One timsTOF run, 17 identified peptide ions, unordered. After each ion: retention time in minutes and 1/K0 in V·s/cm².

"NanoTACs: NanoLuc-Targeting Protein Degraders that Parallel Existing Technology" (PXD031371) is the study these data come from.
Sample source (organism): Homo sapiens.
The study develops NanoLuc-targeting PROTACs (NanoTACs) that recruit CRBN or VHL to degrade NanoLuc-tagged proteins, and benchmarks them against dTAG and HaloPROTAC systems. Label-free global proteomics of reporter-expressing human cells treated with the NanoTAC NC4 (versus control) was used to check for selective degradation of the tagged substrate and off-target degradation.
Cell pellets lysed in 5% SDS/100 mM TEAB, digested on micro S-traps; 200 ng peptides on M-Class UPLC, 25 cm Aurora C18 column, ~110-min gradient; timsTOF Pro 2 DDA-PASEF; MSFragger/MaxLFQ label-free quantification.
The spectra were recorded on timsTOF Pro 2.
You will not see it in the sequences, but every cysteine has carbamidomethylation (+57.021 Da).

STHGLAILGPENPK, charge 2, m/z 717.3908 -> 1/K0 0.968, RT 54.6 min
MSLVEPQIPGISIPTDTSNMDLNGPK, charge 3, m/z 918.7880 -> 1/K0 1.030, RT 104.9 min
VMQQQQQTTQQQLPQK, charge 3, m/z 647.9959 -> 1/K0 0.860, RT 40.4 min
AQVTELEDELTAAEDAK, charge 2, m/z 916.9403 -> 1/K0 1.091, RT 89.0 min
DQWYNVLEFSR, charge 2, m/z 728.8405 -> 1/K0 0.971, RT 99.0 min
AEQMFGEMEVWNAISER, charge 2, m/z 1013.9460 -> 1/K0 1.147, RT 103.8 min
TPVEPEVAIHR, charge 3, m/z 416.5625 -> 1/K0 0.726, RT 47.2 min
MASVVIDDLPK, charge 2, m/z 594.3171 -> 1/K0 0.909, RT 76.2 min
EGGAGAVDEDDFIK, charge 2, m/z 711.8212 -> 1/K0 0.970, RT 64.9 min
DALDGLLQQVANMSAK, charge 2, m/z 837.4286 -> 1/K0 1.043, RT 109.7 min
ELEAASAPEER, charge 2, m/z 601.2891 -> 1/K0 0.871, RT 40.3 min
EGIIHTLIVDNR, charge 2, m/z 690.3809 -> 1/K0 0.953, RT 69.5 min
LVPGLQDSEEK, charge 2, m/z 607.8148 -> 1/K0 0.906, RT 51.2 min
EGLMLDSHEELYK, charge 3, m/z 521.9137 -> 1/K0 0.798, RT 68.8 min
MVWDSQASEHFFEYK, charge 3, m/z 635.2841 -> 1/K0 0.874, RT 88.3 min
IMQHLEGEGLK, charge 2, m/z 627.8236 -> 1/K0 0.918, RT 45.1 min
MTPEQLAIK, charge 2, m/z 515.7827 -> 1/K0 0.838, RT 56.9 min